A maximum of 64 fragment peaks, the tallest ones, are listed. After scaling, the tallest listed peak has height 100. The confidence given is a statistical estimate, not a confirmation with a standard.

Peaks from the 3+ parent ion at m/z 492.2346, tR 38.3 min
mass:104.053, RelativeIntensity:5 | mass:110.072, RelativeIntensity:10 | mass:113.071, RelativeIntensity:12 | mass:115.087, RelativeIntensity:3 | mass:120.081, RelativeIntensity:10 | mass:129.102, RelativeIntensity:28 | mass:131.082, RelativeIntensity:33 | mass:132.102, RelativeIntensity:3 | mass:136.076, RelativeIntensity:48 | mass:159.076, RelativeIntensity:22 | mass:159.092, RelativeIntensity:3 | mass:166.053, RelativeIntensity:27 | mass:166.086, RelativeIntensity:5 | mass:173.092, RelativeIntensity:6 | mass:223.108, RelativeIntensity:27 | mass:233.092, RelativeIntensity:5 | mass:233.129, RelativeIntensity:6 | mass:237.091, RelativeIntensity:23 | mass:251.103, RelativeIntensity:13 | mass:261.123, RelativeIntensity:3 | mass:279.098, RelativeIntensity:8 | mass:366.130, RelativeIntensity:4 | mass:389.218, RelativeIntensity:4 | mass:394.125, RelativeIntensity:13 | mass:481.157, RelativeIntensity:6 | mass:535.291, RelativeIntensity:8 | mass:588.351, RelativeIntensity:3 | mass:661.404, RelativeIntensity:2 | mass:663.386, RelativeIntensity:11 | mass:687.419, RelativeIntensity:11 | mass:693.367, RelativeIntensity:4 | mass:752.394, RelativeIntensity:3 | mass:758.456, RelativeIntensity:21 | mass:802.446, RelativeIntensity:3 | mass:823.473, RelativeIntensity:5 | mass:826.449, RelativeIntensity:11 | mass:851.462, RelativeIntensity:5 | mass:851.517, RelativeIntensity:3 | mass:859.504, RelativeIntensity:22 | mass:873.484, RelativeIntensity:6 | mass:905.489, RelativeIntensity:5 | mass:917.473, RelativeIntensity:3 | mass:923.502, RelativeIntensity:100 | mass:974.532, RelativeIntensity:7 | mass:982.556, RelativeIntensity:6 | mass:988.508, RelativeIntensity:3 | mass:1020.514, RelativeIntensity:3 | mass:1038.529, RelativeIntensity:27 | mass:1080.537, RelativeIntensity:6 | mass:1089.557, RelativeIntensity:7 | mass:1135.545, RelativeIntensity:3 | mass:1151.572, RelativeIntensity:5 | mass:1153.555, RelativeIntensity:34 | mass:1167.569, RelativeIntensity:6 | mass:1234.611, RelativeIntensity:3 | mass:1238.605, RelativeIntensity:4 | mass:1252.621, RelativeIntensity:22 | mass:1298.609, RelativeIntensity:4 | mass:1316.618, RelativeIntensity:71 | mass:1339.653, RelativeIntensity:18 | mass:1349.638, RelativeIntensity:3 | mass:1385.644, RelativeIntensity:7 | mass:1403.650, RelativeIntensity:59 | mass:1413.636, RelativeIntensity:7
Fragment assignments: 166.05: y1 +M[Oxidation]; 237.09: y2 +A; 535.29: y5 +KAV; 663.39: y6 +K; 826.45: y7 +Y; 923.50: y8 +P; 1038.53: y9 +D; 1153.56: y10 +D; 1316.62: y11 +Y; 1403.65: y12 +S; 159.08: b2 +AS; 1238.61: b11; 173.09: y2-CH4SO; 859.50: y8-CH4SO; 974.53: y9-CH4SO; 1020.51: y9-H2O; 1089.56: y10-CH4SO; 1135.55: y10-H2O; 1252.62: y11-CH4SO; 1298.61: y11-H2O; 1339.65: y12-CH4SO; 1385.64: y12-H2O; 131.08: a2; 223.11: int. SY-CO; 233.09: int. SY-H2O; 233.13: int. PY-CO; 251.10: int. SY; 261.12: int. PY; 279.10: int. YD; 366.13: int. SYD; 389.22: int. PYK; 394.13: int. YDD; 481.16: int. SYDD; 588.35: int. PYKKA; 687.42: int. PYKKAV; 104.05: immonium M; 136.08: immonium Y
Matches: {"ASYDDPYKKAVAM[Oxidation]": 0.99}
PTMs: oxidation on M13
Molecular formula: C65H99N15O22S
Calculated monoisotopic mass: 1473.6810 Da
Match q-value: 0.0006
Source protein: RNA-binding protein 14 (RBM14, Q96PK6)
Taxon: Homo sapiens
Residues whose order the peaks leave open: K9-V11

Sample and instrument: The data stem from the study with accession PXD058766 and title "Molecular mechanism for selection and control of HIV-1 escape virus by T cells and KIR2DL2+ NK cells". Species listed for the study: Homo sapiens and Human immunodeficiency virus 1. The sample: strain: CD4.221-C*12:02; material: B lymphoblastoid cells; treatment: HIV-1 NL4-3 PolV472A infection; genotype: virus Pol V472A mutant; time: 3 days post infection; extract: HLA class I peptides (W6/32 immunoprecipitation); fraction: even fraction pool. Was there a digestion step? No, the peptides were measured without protease treatment. What were the spectra measured on? Q Exactive HF.